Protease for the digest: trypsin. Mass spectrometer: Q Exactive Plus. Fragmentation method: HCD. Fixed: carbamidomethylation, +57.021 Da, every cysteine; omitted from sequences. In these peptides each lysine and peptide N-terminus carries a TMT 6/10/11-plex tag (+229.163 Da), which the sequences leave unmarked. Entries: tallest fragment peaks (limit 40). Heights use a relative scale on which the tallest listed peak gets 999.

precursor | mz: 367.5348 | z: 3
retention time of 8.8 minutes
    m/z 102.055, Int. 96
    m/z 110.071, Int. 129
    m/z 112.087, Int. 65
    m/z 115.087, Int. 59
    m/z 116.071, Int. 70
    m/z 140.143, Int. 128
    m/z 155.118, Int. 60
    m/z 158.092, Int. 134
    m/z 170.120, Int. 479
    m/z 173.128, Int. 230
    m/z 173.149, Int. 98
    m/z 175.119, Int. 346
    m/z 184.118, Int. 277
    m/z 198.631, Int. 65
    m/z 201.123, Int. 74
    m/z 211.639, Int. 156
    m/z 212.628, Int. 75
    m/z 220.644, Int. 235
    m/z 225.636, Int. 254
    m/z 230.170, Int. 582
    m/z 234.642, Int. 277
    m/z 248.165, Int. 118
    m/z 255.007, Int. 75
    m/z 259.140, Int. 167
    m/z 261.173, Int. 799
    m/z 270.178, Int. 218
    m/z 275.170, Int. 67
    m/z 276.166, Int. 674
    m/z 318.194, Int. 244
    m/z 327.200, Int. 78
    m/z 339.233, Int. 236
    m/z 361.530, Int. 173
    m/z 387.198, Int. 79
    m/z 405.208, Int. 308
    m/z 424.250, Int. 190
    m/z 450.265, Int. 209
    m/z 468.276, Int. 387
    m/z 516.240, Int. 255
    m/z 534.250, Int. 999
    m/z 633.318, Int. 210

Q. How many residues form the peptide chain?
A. A total of 7 residues.

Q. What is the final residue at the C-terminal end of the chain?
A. Arginine [R].

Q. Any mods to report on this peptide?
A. None.

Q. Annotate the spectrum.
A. 175.119 (y1); 276.166 (y2); 405.208 (y3); 534.250 (y4); 633.318 (y5); 184.118 (b1^2); 468.276 (b2); 234.642 (b2^2); 158.092 (y1-NH3); 259.140 (y2-NH3); 387.198 (y3-H2O); 516.240 (y4-H2O); 450.265 (b2-H2O); 225.636 (b2-H2O^2); 275.170 (b3-H2O^2); 339.233 (a1); 361.530 (precursor-H2O^3); 173.128 (int TV-CO); 201.123 (int TV); 102.055 (immonium E); 110.071 (immonium H); 112.087 (immonium R-NH3); 230.170 (tag ion)

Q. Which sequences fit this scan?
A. HTVEETR - 0.99

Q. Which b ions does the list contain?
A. b1 and b2.